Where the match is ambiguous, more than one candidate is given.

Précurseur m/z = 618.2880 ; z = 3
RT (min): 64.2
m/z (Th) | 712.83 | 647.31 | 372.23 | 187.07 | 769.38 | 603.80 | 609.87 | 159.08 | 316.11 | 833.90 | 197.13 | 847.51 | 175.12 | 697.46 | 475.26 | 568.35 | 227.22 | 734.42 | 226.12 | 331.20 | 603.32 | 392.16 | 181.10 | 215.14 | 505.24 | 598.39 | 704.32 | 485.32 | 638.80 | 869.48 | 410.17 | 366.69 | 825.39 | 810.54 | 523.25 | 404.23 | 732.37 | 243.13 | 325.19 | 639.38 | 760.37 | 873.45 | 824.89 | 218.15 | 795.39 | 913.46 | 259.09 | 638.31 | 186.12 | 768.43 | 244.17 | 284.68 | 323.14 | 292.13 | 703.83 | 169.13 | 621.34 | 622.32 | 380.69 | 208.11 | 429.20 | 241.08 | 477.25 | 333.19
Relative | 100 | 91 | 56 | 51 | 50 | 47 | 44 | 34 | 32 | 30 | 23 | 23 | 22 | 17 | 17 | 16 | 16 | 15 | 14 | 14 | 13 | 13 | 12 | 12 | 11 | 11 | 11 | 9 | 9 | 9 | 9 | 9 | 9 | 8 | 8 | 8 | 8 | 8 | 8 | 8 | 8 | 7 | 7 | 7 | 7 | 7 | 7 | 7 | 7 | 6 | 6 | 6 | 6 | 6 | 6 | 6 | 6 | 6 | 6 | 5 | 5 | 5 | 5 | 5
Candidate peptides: unassigned
Precursor neutral mass: 1851.842 Da

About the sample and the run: Sample: Danio rerio. Proteolytic enzyme: trypsin. Fragmentation was done with HCD.